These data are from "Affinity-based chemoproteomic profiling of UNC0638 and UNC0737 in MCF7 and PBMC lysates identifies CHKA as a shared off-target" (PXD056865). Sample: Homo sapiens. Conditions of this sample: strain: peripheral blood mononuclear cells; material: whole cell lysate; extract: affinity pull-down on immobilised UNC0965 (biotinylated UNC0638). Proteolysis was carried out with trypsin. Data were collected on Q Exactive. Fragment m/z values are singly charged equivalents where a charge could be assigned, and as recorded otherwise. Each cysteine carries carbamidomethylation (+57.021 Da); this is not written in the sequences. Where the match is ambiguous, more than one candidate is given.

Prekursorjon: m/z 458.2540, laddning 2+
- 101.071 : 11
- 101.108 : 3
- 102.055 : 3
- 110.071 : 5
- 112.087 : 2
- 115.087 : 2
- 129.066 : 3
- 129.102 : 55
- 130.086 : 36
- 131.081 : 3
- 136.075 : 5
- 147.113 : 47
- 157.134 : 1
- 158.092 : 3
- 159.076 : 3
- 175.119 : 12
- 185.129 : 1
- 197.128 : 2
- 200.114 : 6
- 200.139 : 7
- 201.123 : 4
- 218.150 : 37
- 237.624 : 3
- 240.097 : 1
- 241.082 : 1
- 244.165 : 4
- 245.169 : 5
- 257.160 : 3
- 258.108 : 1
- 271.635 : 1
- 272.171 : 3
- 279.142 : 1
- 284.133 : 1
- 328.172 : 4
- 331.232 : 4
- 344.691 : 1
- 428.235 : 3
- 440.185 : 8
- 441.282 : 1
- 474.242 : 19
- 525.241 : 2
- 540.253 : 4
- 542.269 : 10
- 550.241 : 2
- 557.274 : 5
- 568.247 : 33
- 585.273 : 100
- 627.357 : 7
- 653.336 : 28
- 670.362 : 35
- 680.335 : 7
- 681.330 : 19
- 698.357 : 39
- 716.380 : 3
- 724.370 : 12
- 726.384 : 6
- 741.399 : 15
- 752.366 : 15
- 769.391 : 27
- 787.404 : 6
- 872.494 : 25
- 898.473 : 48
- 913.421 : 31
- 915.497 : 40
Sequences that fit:
1. [Carbamyl]-RQEQIAK (good, 90%)
PTMs: carbamylation on the N-terminus; Chemical formula: C37H66N14O13; Monoisotopic mass: 914.4934 Da; Error: +0.1 ppm; Matched intensity: 67%; Source protein: Small ribosomal subunit protein eS6 (RPS6, P62753); Protein positions: 224-230; Taxon: Homo sapiens; Observed mass: 914.493 Da
Fragment annotation:
- 101.071 : 11 = imm(Q)
- 101.108 : 3 = imm(K)
- 102.055 : 3 = imm(E)
- 110.071 : 5 = ?
- 112.087 : 2 = imm(R-NH3)
- 115.087 : 2 = ?
- 129.066 : 3 = ?
- 129.102 : 55 = y1-H2O
- 130.086 : 36 = y1-NH3
- 131.081 : 3 = ?
- 136.075 : 5 = ?
- 147.113 : 47 = y1
- 157.134 : 1 = internal-IA-CO
- 158.092 : 3 = ?
- 159.076 : 3 = ?
- 175.119 : 12 = ?
- 185.129 : 1 = internal-IA
- 197.128 : 2 = ?
- 200.114 : 6 = b1
- 200.139 : 7 = y2-H2O
- 201.123 : 4 = y2-NH3
- 218.150 : 37 = y2
- 237.624 : 3 = ?
- 240.097 : 1 = internal-QE-H2O
- 241.082 : 1 = ?
- 244.165 : 4 = ?
- 245.169 : 5 = ?
- 257.160 : 3 = ?
- 258.108 : 1 = internal-QE
- 271.635 : 1 = ?
- 272.171 : 3 = ?
- 279.142 : 1 = ?
- 284.133 : 1 = b4-H2O++
- 328.172 : 4 = b2
- 331.232 : 4 = y3
- 344.691 : 1 = ?
- 428.235 : 3 = ?
- 440.185 : 8 = b3-NH3
- 441.282 : 1 = y4-H2O
- 474.242 : 19 = ?
- 525.241 : 2 = ?
- 540.253 : 4 = ?
- 542.269 : 10 = ?
- 550.241 : 2 = ?
- 557.274 : 5 = a4
- 568.247 : 33 = b4-NH3
- 585.273 : 100 = b4
- 627.357 : 7 = ?
- 653.336 : 28 = ?
- 670.362 : 35 = a5
- 680.335 : 7 = ?
- 681.330 : 19 = b5-NH3
- 698.357 : 39 = b5
- 716.380 : 3 = ?
- 724.370 : 12 = ?
- 726.384 : 6 = ?
- 741.399 : 15 = a6
- 752.366 : 15 = b6-NH3
- 769.391 : 27 = b6
- 787.404 : 6 = ?
- 872.494 : 25 = ?
- 898.473 : 48 = ?
- 913.421 : 31 = ?
- 915.497 : 40 = precursor